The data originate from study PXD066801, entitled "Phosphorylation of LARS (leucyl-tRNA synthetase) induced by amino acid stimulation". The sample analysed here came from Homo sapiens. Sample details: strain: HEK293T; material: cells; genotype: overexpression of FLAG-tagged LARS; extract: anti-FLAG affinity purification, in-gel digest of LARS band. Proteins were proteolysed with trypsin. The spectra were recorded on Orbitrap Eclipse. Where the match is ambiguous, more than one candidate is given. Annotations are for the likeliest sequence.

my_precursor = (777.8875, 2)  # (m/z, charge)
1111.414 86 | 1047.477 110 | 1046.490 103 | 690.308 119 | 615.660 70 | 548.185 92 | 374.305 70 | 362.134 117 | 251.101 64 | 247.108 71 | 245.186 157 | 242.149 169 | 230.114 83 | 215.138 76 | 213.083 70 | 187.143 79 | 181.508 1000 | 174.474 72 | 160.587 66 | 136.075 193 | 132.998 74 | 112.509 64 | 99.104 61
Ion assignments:
y2 +LL 245.186
b2 +LQ 242.149
b6 690.308
b9 +LQD 1046.490
immonium Y 136.075
Sequence: LQADDFLQDYTLL (prob. 90%)
Modified residues: none
Mass error: -0.6 ppm
Protein: SUMO-activating enzyme subunit 2 (UBA2, Q9UBT2)
Organism: Homo sapiens
Measured neutral mass: 1553.760 Da